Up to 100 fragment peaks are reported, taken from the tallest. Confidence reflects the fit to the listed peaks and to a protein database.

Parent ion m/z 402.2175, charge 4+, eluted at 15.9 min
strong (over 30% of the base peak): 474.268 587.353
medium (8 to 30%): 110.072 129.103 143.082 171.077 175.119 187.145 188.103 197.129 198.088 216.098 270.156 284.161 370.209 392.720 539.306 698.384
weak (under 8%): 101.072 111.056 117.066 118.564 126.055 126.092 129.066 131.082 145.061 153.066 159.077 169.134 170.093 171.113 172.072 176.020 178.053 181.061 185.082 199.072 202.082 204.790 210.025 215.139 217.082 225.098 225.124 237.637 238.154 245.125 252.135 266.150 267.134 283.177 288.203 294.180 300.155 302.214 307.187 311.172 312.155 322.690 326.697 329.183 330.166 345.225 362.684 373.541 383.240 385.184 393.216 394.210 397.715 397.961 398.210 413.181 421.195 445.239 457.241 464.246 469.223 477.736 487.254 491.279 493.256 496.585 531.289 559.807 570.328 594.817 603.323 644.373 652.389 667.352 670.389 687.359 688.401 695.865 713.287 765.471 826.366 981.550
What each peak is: 175.12 = y1, 110.07 = immonium H, 539.31 = y4, 270.16 = y4++, 493.26 = y14+++, 464.25 = y13+++, 652.39 = y5, 491.28 = y8++, 603.32 = y10++, 981.55 = y8, 397.96 = precursor-NH3++++, 445.24 = y12+++, 288.20 = y2, 421.20 = b9++, 373.54 = y9+++, 559.81 = y9++, 667.35 = y12++, 765.47 = y6, 695.87 = y13++, 477.74 = b10++, 398.21 = precursor-NH3++++ isotope, 326.70 = y5++, 469.22 = b10-NH3++, 383.24 = y6++, 397.72 = precursor-H2O++++, 594.82 = y10-NH3++
Top hit: KSGGASHSELIHNLR
Posterior probability: 99%
PTMs: none
Precursor error: +1.6 ppm
Matched intensity: 20%
Protein: Protein-L-isoaspartate(D-aspartate) O-methyltransferase (PCMT1, P22061)
Residues: 4-18

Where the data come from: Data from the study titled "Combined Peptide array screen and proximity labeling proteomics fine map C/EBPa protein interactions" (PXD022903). Origin (species): Homo sapiens. Experimental condition: strain: NB4; material: cells; extract: neutravidin pulldown of biotinylated proteins; method: BioID, label-free DDA, Q Exactive HF-X. Proteins were digested with trypsin. MS/MS fragmentation: HCD.